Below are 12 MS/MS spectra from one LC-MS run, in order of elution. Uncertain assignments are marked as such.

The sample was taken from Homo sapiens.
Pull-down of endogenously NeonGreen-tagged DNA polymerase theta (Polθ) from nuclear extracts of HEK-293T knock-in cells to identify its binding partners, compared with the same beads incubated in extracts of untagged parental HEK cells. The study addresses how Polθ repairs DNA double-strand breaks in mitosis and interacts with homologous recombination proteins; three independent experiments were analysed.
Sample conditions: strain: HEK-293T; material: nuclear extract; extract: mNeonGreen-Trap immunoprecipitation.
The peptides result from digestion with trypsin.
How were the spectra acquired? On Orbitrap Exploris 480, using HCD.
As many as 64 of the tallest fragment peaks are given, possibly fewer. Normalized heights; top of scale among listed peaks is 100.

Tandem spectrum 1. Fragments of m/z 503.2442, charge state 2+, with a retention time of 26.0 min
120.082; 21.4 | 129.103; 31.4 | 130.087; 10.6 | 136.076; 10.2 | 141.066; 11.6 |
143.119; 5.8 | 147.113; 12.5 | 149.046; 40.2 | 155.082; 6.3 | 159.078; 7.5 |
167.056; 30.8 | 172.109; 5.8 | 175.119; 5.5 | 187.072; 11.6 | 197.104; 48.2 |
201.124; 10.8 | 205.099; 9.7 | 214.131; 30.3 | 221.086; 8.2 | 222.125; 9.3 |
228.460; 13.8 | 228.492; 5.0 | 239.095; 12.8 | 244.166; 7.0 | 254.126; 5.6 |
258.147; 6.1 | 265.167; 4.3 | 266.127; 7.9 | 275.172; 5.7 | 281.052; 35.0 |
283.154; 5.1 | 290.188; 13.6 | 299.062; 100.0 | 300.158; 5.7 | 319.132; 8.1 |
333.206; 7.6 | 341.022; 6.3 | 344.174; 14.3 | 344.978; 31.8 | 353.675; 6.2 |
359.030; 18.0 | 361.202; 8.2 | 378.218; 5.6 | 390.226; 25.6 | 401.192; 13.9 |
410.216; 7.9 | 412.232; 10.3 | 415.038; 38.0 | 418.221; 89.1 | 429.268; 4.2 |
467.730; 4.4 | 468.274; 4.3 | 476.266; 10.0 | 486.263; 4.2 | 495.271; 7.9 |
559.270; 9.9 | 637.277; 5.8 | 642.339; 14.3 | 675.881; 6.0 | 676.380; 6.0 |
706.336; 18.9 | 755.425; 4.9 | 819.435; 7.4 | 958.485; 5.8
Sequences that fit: {"ADLFM[+15.9949]HQK": "almost certain"}
Ions assigned: 147.113 is y1 | 275.172 is y2 | 412.232 is y3 | 559.270 is y4 | 706.336 is y5 | 353.675 is y5 2+ | 819.435 is y6 | 410.216 is y6 2+ | 467.730 is y7 2+ | 187.072 is b2 | 300.158 is b3 | 129.103 is y1-H2O | 130.087 is y1-NH3 | 258.147 is y2-NH3 | 495.271 is y4-CH4SO | 642.339 is y5-CH4SO | 755.425 is y6-CH4SO | 378.218 is y6-CH4SO 2+ | 159.078 is a2 | 120.082 is immonium F

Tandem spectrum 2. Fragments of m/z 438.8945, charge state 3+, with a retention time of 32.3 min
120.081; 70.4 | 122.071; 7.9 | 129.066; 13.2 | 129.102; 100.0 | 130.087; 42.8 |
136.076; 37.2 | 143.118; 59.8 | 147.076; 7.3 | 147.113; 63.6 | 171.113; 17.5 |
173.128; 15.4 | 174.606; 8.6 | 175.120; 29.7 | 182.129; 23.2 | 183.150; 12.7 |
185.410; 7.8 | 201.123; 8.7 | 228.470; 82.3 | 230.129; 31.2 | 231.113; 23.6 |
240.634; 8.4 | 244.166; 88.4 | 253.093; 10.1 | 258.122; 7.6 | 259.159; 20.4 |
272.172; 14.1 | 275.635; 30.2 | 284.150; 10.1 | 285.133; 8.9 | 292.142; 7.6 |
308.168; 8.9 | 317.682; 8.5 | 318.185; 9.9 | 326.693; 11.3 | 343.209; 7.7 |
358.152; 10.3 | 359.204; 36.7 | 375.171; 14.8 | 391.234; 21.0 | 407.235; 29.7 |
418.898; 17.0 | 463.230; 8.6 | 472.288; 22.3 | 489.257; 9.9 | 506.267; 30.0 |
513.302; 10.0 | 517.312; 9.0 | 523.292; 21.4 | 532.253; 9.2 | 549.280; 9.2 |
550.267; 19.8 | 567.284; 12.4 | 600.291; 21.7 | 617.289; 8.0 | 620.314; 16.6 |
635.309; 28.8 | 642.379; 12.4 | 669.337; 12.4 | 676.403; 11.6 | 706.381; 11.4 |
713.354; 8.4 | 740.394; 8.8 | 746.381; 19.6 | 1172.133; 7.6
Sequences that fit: {"KVHDSLEDFPK": "almost certain"}
Ions assigned: 147.113 is y1 | 244.166 is y2 | 391.234 is y3 | 506.267 is y4 | 635.309 is y5 | 240.634 is b4 2+ | 567.284 is b5 | 284.150 is b5 2+ | 129.102 is y1-H2O | 130.087 is y1-NH3 | 617.289 is y5-H2O | 174.606 is b3-NH3 2+ | 463.230 is b4-NH3 | 549.280 is b5-H2O | 550.267 is b5-NH3 | 275.635 is b5-NH3 2+ | 120.081 is immonium F

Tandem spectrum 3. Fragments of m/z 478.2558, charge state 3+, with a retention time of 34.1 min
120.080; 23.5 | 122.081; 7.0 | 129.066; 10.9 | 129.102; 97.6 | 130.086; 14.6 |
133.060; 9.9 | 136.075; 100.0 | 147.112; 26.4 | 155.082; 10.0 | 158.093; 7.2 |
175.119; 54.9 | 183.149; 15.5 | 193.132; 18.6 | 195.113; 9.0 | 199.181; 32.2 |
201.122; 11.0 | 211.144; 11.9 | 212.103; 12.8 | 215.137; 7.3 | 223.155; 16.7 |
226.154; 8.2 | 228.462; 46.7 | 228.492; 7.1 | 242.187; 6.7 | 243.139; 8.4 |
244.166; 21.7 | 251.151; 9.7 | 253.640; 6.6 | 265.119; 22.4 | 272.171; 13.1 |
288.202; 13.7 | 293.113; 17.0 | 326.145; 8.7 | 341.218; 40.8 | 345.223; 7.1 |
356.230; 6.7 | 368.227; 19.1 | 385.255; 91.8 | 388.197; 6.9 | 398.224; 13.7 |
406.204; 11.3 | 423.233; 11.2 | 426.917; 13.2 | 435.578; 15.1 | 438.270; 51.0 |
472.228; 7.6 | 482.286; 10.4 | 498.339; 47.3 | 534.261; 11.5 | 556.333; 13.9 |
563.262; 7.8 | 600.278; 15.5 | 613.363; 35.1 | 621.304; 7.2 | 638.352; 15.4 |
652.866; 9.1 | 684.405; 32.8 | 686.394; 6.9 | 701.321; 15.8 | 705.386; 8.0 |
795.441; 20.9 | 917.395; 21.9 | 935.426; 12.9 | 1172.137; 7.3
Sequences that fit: {"KNYQSQADIPIR": "almost certain"}
Ions assigned: 175.119 is y1 | 288.202 is y2 | 385.255 is y3 | 193.132 is y3 2+ | 498.339 is y4 | 613.363 is y5 | 684.405 is y6 | 406.204 is b3 | 534.261 is b4 | 621.304 is b5 | 935.426 is b8 | 158.093 is y1-NH3 | 368.227 is y3-NH3 | 795.441 is y7-NH3 | 398.224 is y7-NH3 2+ | 388.197 is b3-H2O | 917.395 is b8-H2O | 183.149 is int IP-CO | 211.144 is int IP | 136.075 is immonium Y

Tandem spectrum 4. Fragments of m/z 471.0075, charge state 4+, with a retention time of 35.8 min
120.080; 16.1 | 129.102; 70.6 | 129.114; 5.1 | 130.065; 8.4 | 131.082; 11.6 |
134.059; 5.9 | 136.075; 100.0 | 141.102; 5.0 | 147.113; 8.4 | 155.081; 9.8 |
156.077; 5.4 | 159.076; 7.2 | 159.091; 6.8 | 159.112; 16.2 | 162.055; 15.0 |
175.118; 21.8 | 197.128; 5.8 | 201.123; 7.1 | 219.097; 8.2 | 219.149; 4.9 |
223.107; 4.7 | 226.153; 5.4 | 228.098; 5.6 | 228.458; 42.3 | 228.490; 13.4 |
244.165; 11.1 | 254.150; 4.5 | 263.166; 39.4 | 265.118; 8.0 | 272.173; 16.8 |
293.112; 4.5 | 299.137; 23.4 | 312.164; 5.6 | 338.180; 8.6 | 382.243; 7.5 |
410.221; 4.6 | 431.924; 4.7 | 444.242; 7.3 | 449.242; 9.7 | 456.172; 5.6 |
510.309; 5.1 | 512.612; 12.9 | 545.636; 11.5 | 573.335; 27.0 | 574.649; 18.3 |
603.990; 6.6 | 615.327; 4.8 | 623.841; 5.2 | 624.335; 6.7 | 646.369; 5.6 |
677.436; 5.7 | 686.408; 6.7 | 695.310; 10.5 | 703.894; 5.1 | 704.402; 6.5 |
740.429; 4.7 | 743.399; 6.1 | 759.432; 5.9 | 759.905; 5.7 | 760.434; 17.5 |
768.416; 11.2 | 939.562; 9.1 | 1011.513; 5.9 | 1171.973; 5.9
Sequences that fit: {"YYETGSIKPGVIGGSKPK": "highly likely"}
Ions assigned: 147.113 is y1 | 244.165 is y2 | 573.335 is y6 | 939.562 is y10 | 456.172 is b3 | 129.102 is y1-H2O | 226.153 is y2-H2O | 299.137 is a2 | 254.150 is int PGV | 382.243 is int KPGV | 136.075 is immonium Y

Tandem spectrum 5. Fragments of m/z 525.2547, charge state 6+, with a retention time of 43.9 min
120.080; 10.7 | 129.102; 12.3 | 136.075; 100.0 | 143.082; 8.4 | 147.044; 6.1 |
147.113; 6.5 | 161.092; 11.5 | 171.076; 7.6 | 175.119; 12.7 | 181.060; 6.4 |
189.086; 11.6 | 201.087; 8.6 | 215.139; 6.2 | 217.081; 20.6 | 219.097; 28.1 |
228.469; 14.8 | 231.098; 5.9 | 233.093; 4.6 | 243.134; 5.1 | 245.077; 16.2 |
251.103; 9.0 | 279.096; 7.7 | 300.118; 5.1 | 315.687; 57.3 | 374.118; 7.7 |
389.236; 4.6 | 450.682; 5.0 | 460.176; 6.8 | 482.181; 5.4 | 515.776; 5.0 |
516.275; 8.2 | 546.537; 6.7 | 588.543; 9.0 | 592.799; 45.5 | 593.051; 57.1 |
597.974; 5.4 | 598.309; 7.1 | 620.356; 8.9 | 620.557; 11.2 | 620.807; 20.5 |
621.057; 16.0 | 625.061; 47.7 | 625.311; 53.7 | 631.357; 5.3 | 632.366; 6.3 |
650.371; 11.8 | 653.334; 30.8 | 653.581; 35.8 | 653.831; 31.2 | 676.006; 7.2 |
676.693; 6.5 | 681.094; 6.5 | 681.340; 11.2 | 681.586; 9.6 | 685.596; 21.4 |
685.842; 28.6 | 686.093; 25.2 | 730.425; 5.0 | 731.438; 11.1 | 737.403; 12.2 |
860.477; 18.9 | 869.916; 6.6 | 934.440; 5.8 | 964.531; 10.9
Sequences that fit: {"YDEELEGERPHSFRLEQGGTADGLRER": "about even"}
Ions assigned: 175.119 is y1 | 315.687 is y5 2+ | 516.275 is y10 2+ | 597.974 is y16 3+ | 676.006 is y18 3+ | 279.096 is b2 | 251.103 is a2 | 374.118 is int DEE | 120.080 is immonium F | 136.075 is immonium Y | 598.309 is y16 3+ isotope

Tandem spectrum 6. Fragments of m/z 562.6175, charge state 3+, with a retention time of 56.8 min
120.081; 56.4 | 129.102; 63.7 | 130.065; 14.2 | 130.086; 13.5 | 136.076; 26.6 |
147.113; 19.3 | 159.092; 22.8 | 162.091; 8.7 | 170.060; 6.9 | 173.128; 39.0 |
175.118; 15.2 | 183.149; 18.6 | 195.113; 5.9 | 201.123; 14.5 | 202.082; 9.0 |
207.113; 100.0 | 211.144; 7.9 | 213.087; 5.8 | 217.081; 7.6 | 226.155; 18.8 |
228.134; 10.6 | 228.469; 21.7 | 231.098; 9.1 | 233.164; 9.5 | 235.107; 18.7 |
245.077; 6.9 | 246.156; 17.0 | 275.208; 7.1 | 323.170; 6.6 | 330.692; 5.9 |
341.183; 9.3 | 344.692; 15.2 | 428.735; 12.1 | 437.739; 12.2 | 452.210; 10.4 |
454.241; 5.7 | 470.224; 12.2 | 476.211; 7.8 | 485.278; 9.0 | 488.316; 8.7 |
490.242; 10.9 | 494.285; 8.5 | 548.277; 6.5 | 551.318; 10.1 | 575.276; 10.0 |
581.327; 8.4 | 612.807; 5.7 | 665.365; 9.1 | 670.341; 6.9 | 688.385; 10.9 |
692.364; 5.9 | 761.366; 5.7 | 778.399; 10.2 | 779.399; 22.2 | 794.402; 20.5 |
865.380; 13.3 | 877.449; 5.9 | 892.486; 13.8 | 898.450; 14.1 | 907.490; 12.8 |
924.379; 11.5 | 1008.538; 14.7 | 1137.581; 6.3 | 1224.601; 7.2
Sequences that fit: {"SFINSETIEDFQKK": "almost certain"}
Ions assigned: 147.113 is y1 | 275.208 is y2 | 665.365 is y5 | 794.402 is y6 | 907.490 is y7 | 454.241 is y7 2+ | 1008.538 is y8 | 1137.581 is y9 | 1224.601 is y10 | 612.807 is y10 2+ | 235.107 is b2 | 129.102 is y1-H2O | 130.086 is y1-NH3 | 761.366 is b13-H2O 2+ | 207.113 is a2 | 120.081 is immonium F

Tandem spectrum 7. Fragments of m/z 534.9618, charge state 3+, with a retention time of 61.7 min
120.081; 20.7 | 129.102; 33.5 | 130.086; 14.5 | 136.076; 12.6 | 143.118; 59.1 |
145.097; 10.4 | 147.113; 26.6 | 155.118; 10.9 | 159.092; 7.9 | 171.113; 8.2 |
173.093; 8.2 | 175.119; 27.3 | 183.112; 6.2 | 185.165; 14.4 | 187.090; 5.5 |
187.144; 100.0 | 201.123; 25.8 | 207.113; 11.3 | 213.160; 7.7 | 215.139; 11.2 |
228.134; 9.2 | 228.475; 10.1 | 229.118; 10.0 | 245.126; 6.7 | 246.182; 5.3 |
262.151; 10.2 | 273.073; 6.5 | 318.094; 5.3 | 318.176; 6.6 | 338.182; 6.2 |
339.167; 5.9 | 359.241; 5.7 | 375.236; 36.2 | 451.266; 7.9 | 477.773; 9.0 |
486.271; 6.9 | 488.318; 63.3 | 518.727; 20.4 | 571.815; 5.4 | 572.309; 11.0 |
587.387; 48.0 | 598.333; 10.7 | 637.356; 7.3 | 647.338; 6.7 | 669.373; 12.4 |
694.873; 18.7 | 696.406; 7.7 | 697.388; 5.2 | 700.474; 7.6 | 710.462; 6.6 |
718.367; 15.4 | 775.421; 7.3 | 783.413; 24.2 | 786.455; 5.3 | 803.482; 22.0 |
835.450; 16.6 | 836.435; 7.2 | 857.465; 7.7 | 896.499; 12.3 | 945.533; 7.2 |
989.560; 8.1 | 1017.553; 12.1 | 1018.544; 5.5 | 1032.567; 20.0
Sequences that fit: {"TLDLQSGLKDITGNK": "almost certain"}
Ions assigned: 147.113 is y1 | 318.176 is y3 | 647.338 is y6 | 775.421 is y7 | 945.533 is y9 | 1032.567 is y10 | 637.356 is y12 2+ | 694.873 is y13 2+ | 215.139 is b2 | 129.102 is y1-H2O | 130.086 is y1-NH3 | 571.815 is y11-H2O 2+ | 572.309 is y11-NH3 2+ | 187.144 is a2

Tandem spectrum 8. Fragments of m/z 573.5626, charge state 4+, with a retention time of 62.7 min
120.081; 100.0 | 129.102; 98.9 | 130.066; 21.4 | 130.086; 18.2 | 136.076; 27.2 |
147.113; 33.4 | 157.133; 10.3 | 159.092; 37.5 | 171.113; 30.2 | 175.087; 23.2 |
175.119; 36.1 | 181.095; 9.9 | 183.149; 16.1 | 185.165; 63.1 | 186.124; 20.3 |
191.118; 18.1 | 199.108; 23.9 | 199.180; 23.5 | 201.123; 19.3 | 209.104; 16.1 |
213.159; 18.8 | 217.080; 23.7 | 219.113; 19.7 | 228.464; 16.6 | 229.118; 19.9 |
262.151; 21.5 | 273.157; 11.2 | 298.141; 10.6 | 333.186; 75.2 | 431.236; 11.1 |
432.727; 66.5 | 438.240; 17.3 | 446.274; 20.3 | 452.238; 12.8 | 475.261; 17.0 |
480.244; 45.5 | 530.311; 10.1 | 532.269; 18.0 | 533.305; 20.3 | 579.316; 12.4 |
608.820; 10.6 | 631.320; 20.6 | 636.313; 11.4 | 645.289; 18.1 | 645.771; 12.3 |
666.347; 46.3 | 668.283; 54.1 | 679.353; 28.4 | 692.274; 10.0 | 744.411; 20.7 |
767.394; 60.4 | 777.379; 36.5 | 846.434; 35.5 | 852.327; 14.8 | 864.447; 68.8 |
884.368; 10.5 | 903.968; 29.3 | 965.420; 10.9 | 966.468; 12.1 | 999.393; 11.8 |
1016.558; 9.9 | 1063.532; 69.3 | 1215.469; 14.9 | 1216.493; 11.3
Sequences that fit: {"VLSGKPPLEGHIPTWGFNSVR": "highly likely"}
Ions assigned: 175.119 is y1 | 475.261 is y4 | 679.353 is y6 | 1063.532 is y9 | 532.269 is y9 2+ | 903.968 is y16 2+ | 213.159 is b2 | 846.434 is y15-H2O 2+ | 185.165 is a2 | 273.157 is int SGK | 631.320 is int PPLEGH | 120.081 is immonium F | 159.092 is immonium W

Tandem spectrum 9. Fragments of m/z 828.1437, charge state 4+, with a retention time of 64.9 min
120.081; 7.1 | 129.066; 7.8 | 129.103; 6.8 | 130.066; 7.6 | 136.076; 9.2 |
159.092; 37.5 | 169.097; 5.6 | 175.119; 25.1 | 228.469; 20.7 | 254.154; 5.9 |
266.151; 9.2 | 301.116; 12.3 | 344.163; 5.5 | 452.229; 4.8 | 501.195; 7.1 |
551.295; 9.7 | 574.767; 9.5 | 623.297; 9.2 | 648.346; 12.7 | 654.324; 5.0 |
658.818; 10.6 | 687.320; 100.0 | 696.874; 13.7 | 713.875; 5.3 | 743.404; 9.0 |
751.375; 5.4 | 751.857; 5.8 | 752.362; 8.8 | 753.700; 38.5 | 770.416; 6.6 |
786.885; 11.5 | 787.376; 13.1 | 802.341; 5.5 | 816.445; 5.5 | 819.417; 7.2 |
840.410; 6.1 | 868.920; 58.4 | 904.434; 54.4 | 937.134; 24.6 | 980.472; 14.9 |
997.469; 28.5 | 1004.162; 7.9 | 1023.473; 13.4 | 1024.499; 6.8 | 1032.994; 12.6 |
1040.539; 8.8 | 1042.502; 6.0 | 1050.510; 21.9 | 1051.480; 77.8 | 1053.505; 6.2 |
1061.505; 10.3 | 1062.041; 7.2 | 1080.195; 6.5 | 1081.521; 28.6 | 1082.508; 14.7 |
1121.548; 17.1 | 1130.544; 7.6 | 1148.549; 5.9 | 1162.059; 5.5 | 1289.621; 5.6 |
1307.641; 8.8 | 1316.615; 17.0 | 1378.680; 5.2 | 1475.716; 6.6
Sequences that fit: {"AGGDAEPRPAEPPAWAGGARPGPGVWDPNWDR": "highly likely"}
Ions assigned: 175.119 is y1 | 687.320 is y5 | 344.163 is y5 2+ | 802.341 is y6 | 840.410 is y15 2+ | 868.920 is y16 2+ | 904.434 is y17 2+ | 997.469 is y18 2+ | 1032.994 is y19 2+ | 1081.521 is y20 2+ | 753.700 is y21 3+ | 937.134 is y26 3+ | 1080.195 is y31 3+ | 129.066 is b2 | 301.116 is b4 | 501.195 is b6 | 1051.480 is b11 | 1148.549 is b12 | 574.767 is b12 2+ | 623.297 is b13 2+ | 1316.615 is b14 | 658.818 is b14 2+ | 751.857 is b15 2+ | 787.376 is b16 2+ | 1024.499 is y19-NH3 2+ | 1121.548 is y21-NH3 2+ | 169.097 is int PA | 266.151 is int PPA | 452.229 is int PPAW | 551.295 is int PRPAE | 648.346 is int PRPAEP | 159.092 is immonium W | 752.362 is b15 2+ isotope

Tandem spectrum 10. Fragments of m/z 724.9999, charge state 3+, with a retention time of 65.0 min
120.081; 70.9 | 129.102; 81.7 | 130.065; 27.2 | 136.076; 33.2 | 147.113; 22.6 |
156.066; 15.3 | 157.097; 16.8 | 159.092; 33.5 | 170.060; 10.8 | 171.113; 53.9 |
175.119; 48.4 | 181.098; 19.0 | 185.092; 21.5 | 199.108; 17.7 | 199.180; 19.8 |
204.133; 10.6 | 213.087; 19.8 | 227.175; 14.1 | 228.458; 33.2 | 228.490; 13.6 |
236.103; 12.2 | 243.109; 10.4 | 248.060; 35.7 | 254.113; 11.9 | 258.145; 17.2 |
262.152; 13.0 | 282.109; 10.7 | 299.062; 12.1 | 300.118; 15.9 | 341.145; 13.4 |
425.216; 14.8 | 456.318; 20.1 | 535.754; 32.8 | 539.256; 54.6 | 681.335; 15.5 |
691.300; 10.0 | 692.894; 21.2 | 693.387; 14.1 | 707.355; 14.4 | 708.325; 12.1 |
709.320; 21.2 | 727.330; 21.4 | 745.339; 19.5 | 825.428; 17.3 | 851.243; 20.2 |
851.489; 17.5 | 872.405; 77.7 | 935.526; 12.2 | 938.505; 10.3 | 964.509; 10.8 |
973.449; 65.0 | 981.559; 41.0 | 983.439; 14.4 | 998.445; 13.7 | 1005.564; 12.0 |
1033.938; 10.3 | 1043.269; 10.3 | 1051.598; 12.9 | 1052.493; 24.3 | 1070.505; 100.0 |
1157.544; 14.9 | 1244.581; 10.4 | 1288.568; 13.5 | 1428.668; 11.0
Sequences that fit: {"LGSPDSTSPSSSPTFWNYSR": "almost certain"}
Ions assigned: 175.119 is y1 | 262.152 is y2 | 425.216 is y3 | 539.256 is y4 | 872.405 is y6 | 973.449 is y7 | 1070.505 is y8 | 535.754 is y8 2+ | 1157.544 is y9 | 1244.581 is y10 | 1428.668 is y12 | 171.113 is b2 | 258.145 is b3 | 745.339 is b8 | 1052.493 is y8-H2O | 727.330 is b8-H2O | 998.445 is b11-H2O | 157.097 is int SP-CO | 181.098 is int PT-H2O | 185.092 is int SP | 199.108 is int PT | 213.087 is int PD | 282.109 is int SPD-H2O | 300.118 is int SPD | 120.081 is immonium F | 136.076 is immonium Y | 159.092 is immonium W

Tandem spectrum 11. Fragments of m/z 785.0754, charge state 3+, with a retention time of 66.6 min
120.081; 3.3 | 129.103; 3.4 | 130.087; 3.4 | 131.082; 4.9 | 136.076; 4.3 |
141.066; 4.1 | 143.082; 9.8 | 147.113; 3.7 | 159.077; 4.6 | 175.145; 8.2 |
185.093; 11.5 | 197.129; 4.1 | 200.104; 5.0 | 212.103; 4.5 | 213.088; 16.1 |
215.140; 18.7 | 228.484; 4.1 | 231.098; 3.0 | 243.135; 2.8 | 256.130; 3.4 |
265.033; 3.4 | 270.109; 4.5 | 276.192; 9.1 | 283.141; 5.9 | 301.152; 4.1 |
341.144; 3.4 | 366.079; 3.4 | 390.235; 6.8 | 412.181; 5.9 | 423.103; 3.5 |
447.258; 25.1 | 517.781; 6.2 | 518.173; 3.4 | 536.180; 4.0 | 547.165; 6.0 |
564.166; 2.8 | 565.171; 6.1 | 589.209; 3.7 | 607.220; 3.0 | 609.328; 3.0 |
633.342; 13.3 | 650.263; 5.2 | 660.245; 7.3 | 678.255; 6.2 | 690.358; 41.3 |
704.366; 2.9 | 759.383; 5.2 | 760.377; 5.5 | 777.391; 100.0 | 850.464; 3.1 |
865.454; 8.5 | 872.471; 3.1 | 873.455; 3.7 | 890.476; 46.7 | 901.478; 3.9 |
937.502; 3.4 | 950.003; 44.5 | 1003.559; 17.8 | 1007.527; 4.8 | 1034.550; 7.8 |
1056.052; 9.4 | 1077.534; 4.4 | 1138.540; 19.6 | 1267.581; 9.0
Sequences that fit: {"ELPDPSQRPLGEPSAGLGEYLK": "highly likely"}
Ions assigned: 147.113 is y1 | 609.328 is y5 | 850.464 is y8 | 937.502 is y9 | 1034.550 is y10 | 517.781 is y10 2+ | 901.478 is y17 2+ | 950.003 is y18 2+ | 1007.527 is y19 2+ | 1056.052 is y20 2+ | 704.366 is y20 3+ | 243.135 is b2 | 129.103 is y1-H2O | 130.087 is y1-NH3 | 215.140 is a2 | 136.076 is immonium Y

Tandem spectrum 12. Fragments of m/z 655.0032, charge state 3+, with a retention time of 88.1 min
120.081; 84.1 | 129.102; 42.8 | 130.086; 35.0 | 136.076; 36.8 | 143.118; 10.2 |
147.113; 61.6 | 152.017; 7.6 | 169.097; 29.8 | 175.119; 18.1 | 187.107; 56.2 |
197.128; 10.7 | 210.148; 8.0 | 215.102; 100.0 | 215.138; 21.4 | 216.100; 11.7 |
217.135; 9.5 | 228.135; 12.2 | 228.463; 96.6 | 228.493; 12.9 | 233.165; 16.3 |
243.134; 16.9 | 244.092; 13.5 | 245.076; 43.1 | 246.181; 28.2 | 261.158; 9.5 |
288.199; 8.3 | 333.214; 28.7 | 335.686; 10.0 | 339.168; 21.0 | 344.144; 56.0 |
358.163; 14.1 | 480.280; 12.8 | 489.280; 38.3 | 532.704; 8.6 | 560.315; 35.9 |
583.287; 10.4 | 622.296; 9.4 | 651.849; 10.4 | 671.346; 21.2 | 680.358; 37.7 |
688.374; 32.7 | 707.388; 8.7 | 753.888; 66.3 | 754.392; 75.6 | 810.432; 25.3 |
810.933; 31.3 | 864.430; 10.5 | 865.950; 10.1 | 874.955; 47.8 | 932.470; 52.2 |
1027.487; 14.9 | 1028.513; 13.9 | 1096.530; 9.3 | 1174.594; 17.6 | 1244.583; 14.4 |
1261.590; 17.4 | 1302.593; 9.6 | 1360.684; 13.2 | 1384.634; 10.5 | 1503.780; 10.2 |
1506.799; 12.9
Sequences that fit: {"VDEIFGQLRDFYFSVK": "almost certain"}
Ions assigned: 147.113 is y1 | 246.181 is y2 | 333.214 is y3 | 480.280 is y4 | 651.849 is y10 2+ | 680.358 is y11 2+ | 753.888 is y12 2+ | 810.432 is y13 2+ | 874.955 is y14 2+ | 932.470 is y15 2+ | 215.102 is b2 | 344.144 is b3 | 129.102 is y1-H2O | 130.086 is y1-NH3 | 671.346 is y11-H2O 2+ | 865.950 is y14-H2O 2+ | 187.107 is a2 | 215.138 is int EI-CO | 233.165 is int IF-CO | 243.134 is int EI | 245.076 is int DE | 261.158 is int IF | 358.163 is int DEI | 120.081 is immonium F | 136.076 is immonium Y | 754.392 is y12 2+ isotope | 810.933 is y13 2+ isotope